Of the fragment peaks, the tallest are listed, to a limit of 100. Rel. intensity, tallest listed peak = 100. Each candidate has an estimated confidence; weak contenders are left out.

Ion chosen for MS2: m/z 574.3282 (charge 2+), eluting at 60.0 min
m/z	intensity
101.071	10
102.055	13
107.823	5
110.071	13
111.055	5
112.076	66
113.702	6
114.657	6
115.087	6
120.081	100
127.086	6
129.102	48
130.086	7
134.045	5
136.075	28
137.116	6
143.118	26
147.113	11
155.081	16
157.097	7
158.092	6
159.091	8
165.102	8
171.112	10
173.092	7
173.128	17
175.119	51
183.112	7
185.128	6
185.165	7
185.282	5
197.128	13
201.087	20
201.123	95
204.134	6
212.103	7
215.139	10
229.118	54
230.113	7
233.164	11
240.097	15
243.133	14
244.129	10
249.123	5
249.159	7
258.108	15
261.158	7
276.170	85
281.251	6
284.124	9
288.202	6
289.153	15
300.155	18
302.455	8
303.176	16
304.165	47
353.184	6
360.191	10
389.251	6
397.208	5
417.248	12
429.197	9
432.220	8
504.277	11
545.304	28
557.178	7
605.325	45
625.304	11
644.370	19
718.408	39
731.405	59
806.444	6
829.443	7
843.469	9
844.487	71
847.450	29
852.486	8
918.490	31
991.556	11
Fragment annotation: 303.176 (y2), 432.220 (y3), 545.304 (y4), 644.370 (y5), 731.405 (y6), 844.487 (y7), 991.556 (y8), 304.165 (b2), 417.248 (b3), 504.277 (b4), 244.129 (b4-NH3++), 129.102 (a1), 276.170 (a2), 389.251 (a3), 101.071 (immonium Q), 102.055 (immonium E), 120.081 (immonium F)
Rank 1: K(+27.99)FLSVLERQ
ID confidence: fairly high
Alternative assignments: n/a
Modifications: formylation on K1
Cleavages seen: 7 of 8
Protein: Epoxide hydrolase 1 (EPHX1, P07099)
Protein positions: 447-455
Taxon: Homo sapiens
Order not shown by the fragments: R8-Q9

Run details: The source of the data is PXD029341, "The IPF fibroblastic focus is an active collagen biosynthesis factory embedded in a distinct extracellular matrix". The biological material was derived from Homo sapiens. Sample conditions: material: lung tissue, laser capture microdissected; clinical group: non-fibrotic control. Cleaved with trypsin. The measurements used Q Exactive HF as the mass spectrometer and HCD for fragmentation.